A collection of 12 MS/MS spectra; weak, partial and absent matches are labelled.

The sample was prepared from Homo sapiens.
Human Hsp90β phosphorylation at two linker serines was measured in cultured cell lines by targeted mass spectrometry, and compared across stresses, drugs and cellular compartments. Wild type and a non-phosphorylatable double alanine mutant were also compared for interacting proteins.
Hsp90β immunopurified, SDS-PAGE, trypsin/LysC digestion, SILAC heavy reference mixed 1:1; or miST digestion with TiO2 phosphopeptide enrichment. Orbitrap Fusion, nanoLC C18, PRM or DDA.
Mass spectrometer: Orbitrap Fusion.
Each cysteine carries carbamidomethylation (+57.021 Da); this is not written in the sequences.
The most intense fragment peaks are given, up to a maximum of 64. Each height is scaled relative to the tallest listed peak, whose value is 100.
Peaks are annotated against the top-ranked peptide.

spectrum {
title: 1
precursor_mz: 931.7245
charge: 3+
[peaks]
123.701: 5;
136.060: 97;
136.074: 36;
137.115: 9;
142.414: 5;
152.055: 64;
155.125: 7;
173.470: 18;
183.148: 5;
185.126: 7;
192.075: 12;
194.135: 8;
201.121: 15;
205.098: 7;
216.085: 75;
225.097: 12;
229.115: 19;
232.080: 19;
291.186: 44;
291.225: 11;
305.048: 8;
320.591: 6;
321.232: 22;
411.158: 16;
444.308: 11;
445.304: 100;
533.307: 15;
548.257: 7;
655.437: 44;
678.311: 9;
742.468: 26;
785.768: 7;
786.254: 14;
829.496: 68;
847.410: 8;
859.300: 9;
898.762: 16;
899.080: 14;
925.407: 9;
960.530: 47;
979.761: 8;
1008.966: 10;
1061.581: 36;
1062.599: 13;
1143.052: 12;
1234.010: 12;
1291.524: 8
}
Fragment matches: none
ID: unassigned
Measured neutral mass: 2792.152 Da

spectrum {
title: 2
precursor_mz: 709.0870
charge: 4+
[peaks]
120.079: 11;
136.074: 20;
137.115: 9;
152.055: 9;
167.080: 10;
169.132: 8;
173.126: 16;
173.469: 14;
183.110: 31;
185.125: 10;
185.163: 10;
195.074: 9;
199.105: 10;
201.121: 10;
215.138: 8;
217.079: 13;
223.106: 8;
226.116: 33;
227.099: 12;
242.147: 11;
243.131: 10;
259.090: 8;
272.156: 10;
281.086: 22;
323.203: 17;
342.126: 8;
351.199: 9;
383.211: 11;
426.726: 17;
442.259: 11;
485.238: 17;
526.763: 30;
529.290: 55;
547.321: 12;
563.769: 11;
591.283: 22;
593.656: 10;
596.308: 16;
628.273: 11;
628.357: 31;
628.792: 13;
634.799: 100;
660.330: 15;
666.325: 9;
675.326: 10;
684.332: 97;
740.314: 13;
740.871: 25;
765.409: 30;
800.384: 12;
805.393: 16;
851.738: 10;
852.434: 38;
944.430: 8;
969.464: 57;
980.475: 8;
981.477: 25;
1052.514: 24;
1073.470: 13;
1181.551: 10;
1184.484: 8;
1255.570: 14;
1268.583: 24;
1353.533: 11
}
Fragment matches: 185.125 y1 +R[Label:13C(6)15N(4)]; 272.156 y2 +S; 442.259 y4 +GI; 529.290 y5 +S; 628.357 y6 +V; 765.409 y7 +H; 383.211 y7²⁺; 852.434 y8 +S; 426.726 y8²⁺; 981.477 y9 +E; 1052.514 y10 +A; 526.763 y10²⁺; 1181.551 y11 +E; 591.283 y11²⁺; 1268.583 y12 +S; 634.799 y12²⁺; 684.332 y13²⁺ +V; 740.871 y14²⁺ +I; 805.393 y15²⁺ +E; 201.121 b2 +VT; 1353.533 b11; 675.326 y13-H2O²⁺; 183.110 b2-H2O; 563.769 b10-H3PO4²⁺; 1255.570 b11-H3PO4; 173.126 a2; 199.105 internal-TP; 215.138 internal-EI-CO; 217.079 internal-SE; 243.131 internal-EI; 259.090 internal-EE; 136.074 imm Y
ID: VTPTK[Label:13C(6)15N(2)]ES[Phospho]YTEEIVSEAESHVSGISR[Label:13C(6)15N(4)]
Posterior probability: 40%
Close rivals: VT[Phospho]PTK[Label:13C(6)15N(2)]ESYTEEIVSEAESHVSGISR[Label:13C(6)15N(4)], 35%; VTPTK[Label:13C(6)15N(2)]ESYT[Phospho]EEIVSEAESHVSGISR[Label:13C(6)15N(4)], 15%; VTPT[Phospho]K[Label:13C(6)15N(2)]ESYTEEIVSEAESHVSGISR[Label:13C(6)15N(4)], 10%
The fragments leave the site open.
Source protein: Deoxynucleotidyltransferase terminal-interacting protein 2 (DNTTIP2, Q5QJE6)
Organism: Homo sapiens
Measured neutral mass: 2832.319 Da

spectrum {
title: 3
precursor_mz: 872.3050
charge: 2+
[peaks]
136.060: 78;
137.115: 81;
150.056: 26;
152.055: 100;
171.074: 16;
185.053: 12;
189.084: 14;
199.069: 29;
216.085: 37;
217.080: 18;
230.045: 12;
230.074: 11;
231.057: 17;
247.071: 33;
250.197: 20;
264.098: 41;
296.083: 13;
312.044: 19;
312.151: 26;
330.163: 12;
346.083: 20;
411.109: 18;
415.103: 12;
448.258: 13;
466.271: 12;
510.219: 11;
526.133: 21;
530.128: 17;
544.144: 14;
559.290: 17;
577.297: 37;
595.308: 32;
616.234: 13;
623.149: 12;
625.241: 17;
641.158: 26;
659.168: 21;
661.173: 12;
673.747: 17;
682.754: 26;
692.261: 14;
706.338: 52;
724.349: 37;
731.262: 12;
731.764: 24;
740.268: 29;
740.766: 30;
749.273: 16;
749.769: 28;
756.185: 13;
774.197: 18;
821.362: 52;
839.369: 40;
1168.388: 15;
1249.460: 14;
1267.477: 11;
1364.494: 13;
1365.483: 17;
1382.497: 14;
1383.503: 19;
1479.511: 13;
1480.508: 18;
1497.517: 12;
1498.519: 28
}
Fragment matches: 150.056 y1 +M; 264.098 y2 +N; 217.080 b2 +ES; 330.163 b3 +L; 466.271 b4 +K[Label:13C(6)15N(2)]; 595.308 b5 +E; 724.349 b6 +E; 839.369 b7 +D; 1365.483 b11; 1480.508 b12 +D; 740.766 b12²⁺; 247.071 y2-NH3; 199.069 b2-H2O; 312.151 b3-H2O; 448.258 b4-H2O; 577.297 b5-H2O; 706.338 b6-H2O; 821.362 b7-H2O; 1267.477 b11-H3PO4; 1382.497 b12-H3PO4; 731.764 b12-H2O²⁺; 189.084 a2; 346.083 internal-DDD; 510.219 internal-K[Label:13C(6)15N(2)]EED; 1383.503 b12-H3PO4 iso1
ID: ESLK[Label:13C(6)15N(2)]EEDES[Phospho]DDDNM
Posterior probability: 99%
Modified residues: a heavy SILAC label on K4 and phosphorylation on S9
Monoisotopic mass: 1742.5957 Da
Explained intensity: 42%
Source protein: Proteasome subunit alpha type-3 (PSMA3, P25788)
Organism: Homo sapiens
Measured neutral mass: 1742.595 Da

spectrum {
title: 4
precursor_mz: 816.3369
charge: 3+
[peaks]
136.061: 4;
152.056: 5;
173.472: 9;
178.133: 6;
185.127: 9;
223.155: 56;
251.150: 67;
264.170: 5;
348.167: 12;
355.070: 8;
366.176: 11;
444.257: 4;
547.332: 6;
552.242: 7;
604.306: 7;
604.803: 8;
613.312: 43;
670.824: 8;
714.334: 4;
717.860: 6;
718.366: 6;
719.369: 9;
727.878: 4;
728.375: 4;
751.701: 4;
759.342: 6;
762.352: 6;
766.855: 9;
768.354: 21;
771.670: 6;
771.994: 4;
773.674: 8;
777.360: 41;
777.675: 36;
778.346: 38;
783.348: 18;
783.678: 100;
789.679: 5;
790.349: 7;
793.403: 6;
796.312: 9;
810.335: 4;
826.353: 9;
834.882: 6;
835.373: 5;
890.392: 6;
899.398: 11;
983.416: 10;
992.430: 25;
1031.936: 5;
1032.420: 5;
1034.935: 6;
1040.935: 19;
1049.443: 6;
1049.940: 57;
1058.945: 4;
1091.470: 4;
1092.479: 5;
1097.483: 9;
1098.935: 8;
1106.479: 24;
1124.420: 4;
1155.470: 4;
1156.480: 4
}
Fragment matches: none
ID: not identified
Measured neutral mass: 2445.989 Da

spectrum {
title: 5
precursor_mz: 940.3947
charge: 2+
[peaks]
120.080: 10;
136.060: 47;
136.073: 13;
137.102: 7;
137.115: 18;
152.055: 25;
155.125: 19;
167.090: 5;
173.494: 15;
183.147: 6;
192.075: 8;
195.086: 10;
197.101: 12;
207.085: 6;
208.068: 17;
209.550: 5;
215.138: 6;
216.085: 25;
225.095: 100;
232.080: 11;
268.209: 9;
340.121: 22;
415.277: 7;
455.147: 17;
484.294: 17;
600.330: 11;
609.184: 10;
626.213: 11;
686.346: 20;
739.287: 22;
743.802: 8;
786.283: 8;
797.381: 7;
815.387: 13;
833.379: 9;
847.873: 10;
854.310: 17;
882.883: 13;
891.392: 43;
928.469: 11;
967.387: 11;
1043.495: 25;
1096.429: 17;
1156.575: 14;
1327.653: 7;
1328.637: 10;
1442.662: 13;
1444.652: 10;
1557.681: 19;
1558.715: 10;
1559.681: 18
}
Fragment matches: 155.125 y1 +K[Label:13C(6)15N(2)]; 268.209 y2 +L; 415.277 y3 +F; 225.095 b2 +SH; 340.121 b3 +D; 455.147 b4 +D; 626.213 b6 +GN; 739.287 b7 +I; 854.310 b8 +D; 967.387 b9 +L; 1096.429 b10 +E; 137.115 y1-H2O; 484.294 y4-H3PO4; 686.346 y6-H3PO4; 815.387 y7-H3PO4; 928.469 y8-H3PO4; 1043.495 y9-H3PO4; 1156.575 y10-H3PO4; 1327.653 y12-H3PO4; 1442.662 y13-H3PO4; 1557.681 y14-H3PO4; 847.873 y15-H3PO4²⁺; 207.085 b2-H2O; 609.184 b6-NH3; 197.101 a2; 891.392 precursor-H3PO4²⁺; 120.080 imm F; 1328.637 y12-H3PO4 iso1
ID: SHDDGNIDLESDS[Phospho]FLK[Label:13C(6)15N(2)]
Posterior probability: 90%
Close rivals: SHDDGNIDLES[Phospho]DSFLK[Label:13C(6)15N(2)], 10%
The fragments leave the site open.
Modified residues: phosphorylation on S13 and a heavy SILAC label on K16
Monoisotopic mass: 1878.7764 Da
Explained intensity: 63%
Source protein: Protein SON (SON, P18583)
Organism: Homo sapiens
Measured neutral mass: 1878.775 Da

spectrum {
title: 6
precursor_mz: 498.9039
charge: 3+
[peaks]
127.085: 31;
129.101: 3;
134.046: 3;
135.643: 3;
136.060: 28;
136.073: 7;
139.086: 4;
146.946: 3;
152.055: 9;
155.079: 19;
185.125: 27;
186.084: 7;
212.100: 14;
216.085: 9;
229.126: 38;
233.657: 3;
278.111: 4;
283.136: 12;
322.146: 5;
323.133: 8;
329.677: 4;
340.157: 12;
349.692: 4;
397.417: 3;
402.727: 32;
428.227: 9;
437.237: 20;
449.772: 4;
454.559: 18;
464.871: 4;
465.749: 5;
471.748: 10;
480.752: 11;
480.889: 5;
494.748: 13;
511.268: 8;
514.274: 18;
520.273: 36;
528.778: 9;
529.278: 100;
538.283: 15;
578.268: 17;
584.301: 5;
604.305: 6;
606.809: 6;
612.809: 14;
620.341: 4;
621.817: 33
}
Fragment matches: 185.125 y1 +R[Label:13C(6)15N(4)]; 402.727 y6²⁺; 578.268 y9²⁺ +PSS[Phospho]; 155.079 b2 +GP; 212.100 b3 +G; 340.157 b4 +Q; 437.237 y7-H3PO4²⁺; 480.752 y8-H3PO4²⁺; 529.278 y9-H3PO4²⁺; 621.817 y11-H3PO4²⁺; 322.146 b4-H2O; 323.133 b4-NH3; 127.085 a2; 186.084 internal-GQ; 283.136 internal-PGQ
ID: GPGQPSS[Phospho]PQR[Label:13C(6)15N(4)]LDR[Label:13C(6)15N(4)]
Posterior probability: 95%
Modified residues: phosphorylation on S7, a heavy SILAC label on R10 and a heavy SILAC label on R13
Monoisotopic mass: 1493.6891 Da
Explained intensity: 53%
Source protein: CD2 antigen cytoplasmic tail-binding protein 2 (CD2BP2, O95400)
Organism: Homo sapiens
Measured neutral mass: 1493.690 Da

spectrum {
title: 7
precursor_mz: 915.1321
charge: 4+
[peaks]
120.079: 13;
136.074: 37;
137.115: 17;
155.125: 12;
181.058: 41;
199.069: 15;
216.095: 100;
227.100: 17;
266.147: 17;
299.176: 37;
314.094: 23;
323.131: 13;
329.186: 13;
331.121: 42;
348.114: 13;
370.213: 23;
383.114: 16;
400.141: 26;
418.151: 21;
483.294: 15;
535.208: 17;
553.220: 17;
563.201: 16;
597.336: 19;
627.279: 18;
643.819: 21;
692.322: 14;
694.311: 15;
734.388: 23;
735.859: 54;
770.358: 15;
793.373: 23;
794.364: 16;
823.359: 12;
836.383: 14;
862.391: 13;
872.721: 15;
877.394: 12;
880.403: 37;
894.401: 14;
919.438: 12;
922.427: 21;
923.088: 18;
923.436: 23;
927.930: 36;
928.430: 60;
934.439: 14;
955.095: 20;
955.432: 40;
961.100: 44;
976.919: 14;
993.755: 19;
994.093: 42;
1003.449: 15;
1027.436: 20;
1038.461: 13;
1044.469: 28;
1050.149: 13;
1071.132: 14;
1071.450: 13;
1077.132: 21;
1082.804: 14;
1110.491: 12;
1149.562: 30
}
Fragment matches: 155.125 y1 +K[Label:13C(6)15N(2)]; 299.176 y3 +SG; 370.213 y4 +A; 483.294 y5 +L; 597.336 y6 +N; 734.388 y7 +H; 1149.562 y11; 643.819 y12²⁺ +H; 735.859 y14²⁺ +PS; 976.919 y18²⁺; 216.095 b2 +SQ; 331.121 b3 +D; 418.151 b4 +S; 137.115 y1-H2O; 927.930 y18-H3PO4²⁺; 199.069 b2-NH3; 314.094 b3-NH3; 400.141 b4-H2O; 563.201 b5-H2O; 627.279 internal-PVS[Phospho]PR[Label:13C(6)15N(4)]; 120.079 imm F; 136.074 imm Y; 928.430 y18-H3PO4²⁺ iso1
ID: SQDSYPVS[Phospho]PR[Label:13C(6)15N(4)]PFSS[Phospho]PSMS[Phospho]PSHGMNIHNLASGK[Label:13C(6)15N(2)]
Posterior probability: 65%
Close rivals: SQDSYPVS[Phospho]PR[Label:13C(6)15N(4)]PFS[Phospho]SPSMS[Phospho]PSHGMNIHNLASGK[Label:13C(6)15N(2)], 10%; SQDSYPVSPR[Label:13C(6)15N(4)]PFS[Phospho]S[Phospho]PSMS[Phospho]PSHGMNIHNLASGK[Label:13C(6)15N(2)], 10%; SQDSYPVS[Phospho]PR[Label:13C(6)15N(4)]PFSS[Phospho]PS[Phospho]MSPSHGMNIHNLASGK[Label:13C(6)15N(2)], 5%
The fragments leave the site open.
Source protein: Ran-binding protein 9 (RANBP9, Q96S59)
Organism: Homo sapiens
Measured neutral mass: 3656.499 Da

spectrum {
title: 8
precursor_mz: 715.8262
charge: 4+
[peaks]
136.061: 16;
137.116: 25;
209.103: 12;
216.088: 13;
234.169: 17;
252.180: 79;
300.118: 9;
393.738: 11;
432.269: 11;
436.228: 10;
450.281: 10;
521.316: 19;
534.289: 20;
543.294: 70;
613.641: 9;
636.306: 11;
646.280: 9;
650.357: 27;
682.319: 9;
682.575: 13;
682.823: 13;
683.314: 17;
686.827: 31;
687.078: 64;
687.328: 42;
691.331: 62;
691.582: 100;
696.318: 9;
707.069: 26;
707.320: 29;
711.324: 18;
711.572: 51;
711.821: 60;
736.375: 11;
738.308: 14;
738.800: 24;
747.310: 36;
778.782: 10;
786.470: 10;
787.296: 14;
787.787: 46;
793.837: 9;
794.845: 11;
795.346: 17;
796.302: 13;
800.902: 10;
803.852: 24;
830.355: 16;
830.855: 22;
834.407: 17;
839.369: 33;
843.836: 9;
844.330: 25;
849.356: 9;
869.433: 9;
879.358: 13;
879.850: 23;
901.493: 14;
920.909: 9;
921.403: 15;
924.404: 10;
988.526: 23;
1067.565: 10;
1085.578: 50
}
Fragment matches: 252.180 y2 +PK[Label:13C(6)15N(2)]; 450.281 y4 +PT; 521.316 y5 +A; 650.357 y6 +E; 786.470 y7 +K[Label:13C(6)15N(2)]; 393.738 y7²⁺; 901.493 y8 +D; 988.526 y9 +S; 1085.578 y10 +P; 543.294 y10²⁺; 736.375 y14²⁺; 800.902 y15²⁺ +E; 869.433 y16²⁺ +H; 613.641 y17³⁺ +T; 796.302 b14²⁺; 137.116 y1-H2O; 234.169 y2-H2O; 432.269 y4-H2O; 1067.565 y10-H2O; 924.404 b9-H3PO4; 646.280 b12-H3PO4²⁺; 747.310 b14-H3PO4²⁺; 787.296 b14-H2O²⁺; 787.787 b14-NH3²⁺; 803.852 b15-H3PO4²⁺; 843.836 b15-H2O²⁺; 844.330 b15-NH3²⁺; 839.369 b16-H3PO4²⁺; 879.358 b16-H2O²⁺; 879.850 b16-NH3²⁺; 691.331 precursor-H3PO4⁴⁺; 711.324 precursor-H2O⁴⁺; 711.572 precursor-NH3⁴⁺; 300.118 internal-PSD; 436.228 internal-PSDK[Label:13C(6)15N(2)]; 636.306 internal-PSDK[Label:13C(6)15N(2)]EA; 691.582 precursor-H3PO4⁴⁺ iso1; 711.821 precursor-NH3⁴⁺ iso1
ID: QR[Label:13C(6)15N(4)]GS[Phospho]ETGSETHESDLAPSDK[Label:13C(6)15N(2)]EAPTPK[Label:13C(6)15N(2)]
Posterior probability: 45%
Close rivals: QR[Label:13C(6)15N(4)]GSETGS[Phospho]ETHESDLAPSDK[Label:13C(6)15N(2)]EAPTPK[Label:13C(6)15N(2)], 30%; QR[Label:13C(6)15N(4)]GSET[Phospho]GSETHESDLAPSDK[Label:13C(6)15N(2)]EAPTPK[Label:13C(6)15N(2)], 15%
The fragments leave the site open.
Source protein: Protein PRRC2A (PRRC2A, P48634)
Organism: Homo sapiens
Measured neutral mass: 2859.276 Da

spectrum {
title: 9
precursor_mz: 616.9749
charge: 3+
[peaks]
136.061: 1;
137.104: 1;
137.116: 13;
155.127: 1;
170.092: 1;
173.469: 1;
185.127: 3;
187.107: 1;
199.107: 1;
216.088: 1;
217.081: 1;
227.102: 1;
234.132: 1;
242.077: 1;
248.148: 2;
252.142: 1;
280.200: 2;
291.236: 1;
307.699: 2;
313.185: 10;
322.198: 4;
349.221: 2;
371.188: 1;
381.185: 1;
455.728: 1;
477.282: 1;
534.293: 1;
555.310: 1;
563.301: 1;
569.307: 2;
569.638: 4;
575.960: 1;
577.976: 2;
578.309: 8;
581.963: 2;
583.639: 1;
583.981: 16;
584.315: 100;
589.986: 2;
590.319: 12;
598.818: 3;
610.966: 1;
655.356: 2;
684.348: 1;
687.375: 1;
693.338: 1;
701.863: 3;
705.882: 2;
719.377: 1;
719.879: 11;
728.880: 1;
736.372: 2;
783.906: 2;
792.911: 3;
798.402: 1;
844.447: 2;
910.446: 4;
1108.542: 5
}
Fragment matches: 185.127 y1 +R[Label:13C(6)15N(4)]; 313.185 y2 +Q; 555.310 y4 +LE; 684.348 y5 +E; 910.446 y7 +PE; 455.728 y7²⁺; 1108.542 y9 +PT; 701.863 y11²⁺ +QR[Label:13C(6)15N(4)]; 280.200 b2 +R[Label:13C(6)15N(4)]L; 371.188 b5²⁺ +S[Phospho]QR[Label:13C(6)15N(4)]; 736.372 y12-H3PO4²⁺; 792.911 y13-H3PO4²⁺; 349.221 b3-H3PO4; 477.282 b4-H3PO4; 322.198 b5-H3PO4²⁺; 534.293 b9-H3PO4²⁺; 598.818 b10-H3PO4²⁺; 655.356 b11-H3PO4²⁺; 719.879 b12-H3PO4²⁺; 783.906 b13-H3PO4²⁺; 584.315 precursor-H3PO4³⁺; 610.966 precursor-H2O³⁺; 199.107 internal-PT; 227.102 internal-PE
ID: R[Label:13C(6)15N(4)]LS[Phospho]QR[Label:13C(6)15N(4)]PTPEELEQR[Label:13C(6)15N(4)]
Posterior probability: 99%
Modified residues: a heavy SILAC label on R1, phosphorylation on S3, a heavy SILAC label on R5 and a heavy SILAC label on R14
Monoisotopic mass: 1847.9033 Da
Explained intensity: 64%
Source protein: Phosphatase and actin regulator 4 (PHACTR4, Q8IZ21)
Organism: Homo sapiens
Measured neutral mass: 1847.903 Da

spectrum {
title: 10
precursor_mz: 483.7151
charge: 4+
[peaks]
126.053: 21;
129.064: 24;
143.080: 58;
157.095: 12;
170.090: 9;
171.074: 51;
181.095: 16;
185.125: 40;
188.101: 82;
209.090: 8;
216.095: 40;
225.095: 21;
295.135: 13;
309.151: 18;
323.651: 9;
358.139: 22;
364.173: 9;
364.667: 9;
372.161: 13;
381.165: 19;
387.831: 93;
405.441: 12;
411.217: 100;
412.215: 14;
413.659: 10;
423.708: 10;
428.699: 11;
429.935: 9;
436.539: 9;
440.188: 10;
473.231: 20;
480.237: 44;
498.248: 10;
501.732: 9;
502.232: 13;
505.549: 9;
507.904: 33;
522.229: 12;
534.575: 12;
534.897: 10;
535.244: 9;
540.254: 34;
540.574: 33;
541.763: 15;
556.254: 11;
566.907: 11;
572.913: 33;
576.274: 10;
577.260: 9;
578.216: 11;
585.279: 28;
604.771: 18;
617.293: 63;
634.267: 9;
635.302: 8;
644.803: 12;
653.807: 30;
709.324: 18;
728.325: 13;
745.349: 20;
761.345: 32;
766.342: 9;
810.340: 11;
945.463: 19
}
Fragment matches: 185.125 y1 +R[Label:13C(6)15N(4)]; 411.217 y3 +PE; 578.216 y4 +S[Phospho]; 358.139 y5²⁺ +H; 522.229 y8²⁺ +SIQ; 634.267 y10²⁺ +SH; 810.340 y13²⁺ +SQH; 572.913 y14³⁺ +P; 429.935 y14⁴⁺; 216.095 b2 +NT; 480.237 y4-H3PO4; 617.293 y5-H3PO4; 309.151 y5-H3PO4²⁺; 745.349 y6-H3PO4; 413.659 y6-NH3²⁺; 945.463 y8-H3PO4; 541.763 y9-H3PO4²⁺; 585.279 y10-H3PO4²⁺; 653.807 y11-H3PO4²⁺; 295.135 b3-H2O; 188.101 a2; 225.095 internal-HS; 440.188 internal-SQHS; 412.215 y3 iso1
ID: NTPSQHSHSIQHS[Phospho]PER[Label:13C(6)15N(4)]
Posterior probability: 99%
Modified residues: phosphorylation on S13 and a heavy SILAC label on R16
Monoisotopic mass: 1930.8311 Da
Explained intensity: 48%
Source protein: Bcl-2-associated transcription factor 1 (BCLAF1, Q9NYF8)
Organism: Homo sapiens
Measured neutral mass: 1930.831 Da

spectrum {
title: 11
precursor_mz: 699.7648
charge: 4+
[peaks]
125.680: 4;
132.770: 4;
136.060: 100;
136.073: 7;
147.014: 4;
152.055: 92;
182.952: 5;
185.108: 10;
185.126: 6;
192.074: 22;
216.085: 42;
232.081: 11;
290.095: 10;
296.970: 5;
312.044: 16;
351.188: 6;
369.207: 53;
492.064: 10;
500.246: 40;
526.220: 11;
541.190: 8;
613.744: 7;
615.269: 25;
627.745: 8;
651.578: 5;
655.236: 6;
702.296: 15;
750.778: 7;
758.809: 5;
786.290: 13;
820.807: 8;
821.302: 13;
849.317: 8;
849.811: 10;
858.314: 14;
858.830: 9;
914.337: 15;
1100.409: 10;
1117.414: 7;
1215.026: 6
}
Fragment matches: 185.126 y1 +R[Label:13C(6)15N(4)]; 369.207 y3 +PS; 185.108 y3²⁺; 500.246 y4 +M; 615.269 y5 +D; 702.296 y6 +S; 541.190 y9²⁺ +PS[Phospho]D; 290.095 b3 +SSD; 526.220 b5 +VH; 1117.414 b12; 627.745 b13²⁺ +H; 750.778 b15²⁺ +MD; 786.290 b16²⁺ +A; 858.314 b18²⁺ +SG; 820.807 b17-H2O²⁺; 849.317 b18-H2O²⁺; 821.302 b17-H2O²⁺ iso1; 849.811 b18-H2O²⁺ iso1; 858.830 b18²⁺ iso1
ID: SSDVHSSGSSDAHMDASGPS[Phospho]DSDMPSR[Label:13C(6)15N(4)]
Posterior probability: 75%
Close rivals: SSDVHSSGSSDAHMDAS[Phospho]GPSDSDMPSR[Label:13C(6)15N(4)], 20%
The fragments leave the site open.
Source protein: U2 snRNP-associated SURP motif-containing protein (U2SURP, O15042)
Organism: Homo sapiens
Measured neutral mass: 2795.030 Da

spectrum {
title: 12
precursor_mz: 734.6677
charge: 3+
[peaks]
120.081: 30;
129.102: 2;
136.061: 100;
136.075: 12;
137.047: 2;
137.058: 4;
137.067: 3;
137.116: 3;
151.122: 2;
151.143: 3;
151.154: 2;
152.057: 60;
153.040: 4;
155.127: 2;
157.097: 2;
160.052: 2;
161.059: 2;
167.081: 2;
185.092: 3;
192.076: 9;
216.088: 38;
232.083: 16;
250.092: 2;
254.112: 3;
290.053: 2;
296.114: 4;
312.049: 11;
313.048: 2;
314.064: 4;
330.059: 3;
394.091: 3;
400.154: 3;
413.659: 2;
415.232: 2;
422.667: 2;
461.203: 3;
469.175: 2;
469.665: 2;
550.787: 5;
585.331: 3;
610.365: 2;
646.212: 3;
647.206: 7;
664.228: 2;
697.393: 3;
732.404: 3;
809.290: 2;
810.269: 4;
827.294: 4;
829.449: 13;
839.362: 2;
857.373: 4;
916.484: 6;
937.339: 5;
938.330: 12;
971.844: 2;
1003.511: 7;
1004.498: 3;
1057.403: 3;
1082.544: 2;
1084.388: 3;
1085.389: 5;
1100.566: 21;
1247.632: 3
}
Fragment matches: 155.127 y1 +K[Label:13C(6)15N(2)]; 585.331 y5; 732.404 y6 +F; 829.449 y7 +P; 415.232 y7²⁺; 916.484 y8 +S; 1003.511 y9 +S; 1100.566 y10 +P; 550.787 y10²⁺; 1247.632 y11 +F; 664.228 b5; 827.294 b6 +Y; 137.116 y1-H2O; 1082.544 y10-H2O; 646.212 b5-H2O; 647.206 b5-NH3; 809.290 b6-H2O; 810.269 b6-NH3; 857.373 b7-H3PO4; 937.339 b7-H2O; 938.330 b7-NH3; 469.175 b7-H2O²⁺; 469.665 b7-NH3²⁺; 1085.389 b8-NH3; 461.203 internal-PFTD; 120.081 imm F; 136.075 imm Y; 1004.498 y9 iso1
ID: QR[Label:13C(6)15N(4)]S[Phospho]SDYQFPSSPFTDTLK[Label:13C(6)15N(2)]
Posterior probability: 70%
Close rivals: QR[Label:13C(6)15N(4)]SS[Phospho]DYQFPSSPFTDTLK[Label:13C(6)15N(2)], 30%
The fragments leave the site open.
Source protein: Protein TASOR (TASOR, Q9UK61)
Organism: Homo sapiens
Measured neutral mass: 2200.981 Da